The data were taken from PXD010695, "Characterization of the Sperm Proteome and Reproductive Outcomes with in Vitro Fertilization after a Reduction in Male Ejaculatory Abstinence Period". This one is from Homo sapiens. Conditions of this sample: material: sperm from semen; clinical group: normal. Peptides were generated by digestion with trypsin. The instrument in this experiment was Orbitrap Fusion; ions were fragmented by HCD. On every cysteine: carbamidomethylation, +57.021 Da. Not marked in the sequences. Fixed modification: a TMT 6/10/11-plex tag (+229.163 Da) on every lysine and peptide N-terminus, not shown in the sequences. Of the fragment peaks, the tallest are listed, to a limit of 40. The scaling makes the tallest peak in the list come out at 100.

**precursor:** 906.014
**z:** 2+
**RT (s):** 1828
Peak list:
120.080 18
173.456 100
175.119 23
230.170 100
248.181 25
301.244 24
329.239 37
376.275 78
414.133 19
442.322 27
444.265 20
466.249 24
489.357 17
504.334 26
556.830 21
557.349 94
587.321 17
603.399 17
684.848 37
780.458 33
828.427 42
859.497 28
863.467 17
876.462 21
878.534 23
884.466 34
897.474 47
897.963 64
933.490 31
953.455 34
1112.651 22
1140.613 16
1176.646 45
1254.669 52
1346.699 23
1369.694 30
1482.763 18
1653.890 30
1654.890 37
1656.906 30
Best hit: VLN[Deamidated]NFDFQVQK
How sure: 99%
Alternative assignments: none close
Modified residues: deamidation on N3
Molecular formula: C78[13C]8H133N17[15N]2O23
Share of listed intensity explained: 42%
Taxon: Homo sapiens
Precursor neutral mass: 1810.013 Da
Stretches of unproven order: F5-D6, F7-Q8
Fragment annotation: 120.080 -> immonium F; 230.170 -> whole tag; 301.244 -> a_1; 329.239 -> b_1; 376.275 -> y_1; 442.322 -> b_2; 504.334 -> y_2; 557.349 -> b_3; 603.399 -> y_3; 878.534 -> y_5; 933.490 -> b_6; 1140.613 -> y_7; 1254.669 -> y_8; 1369.694 -> y_9; 1482.763 -> y_10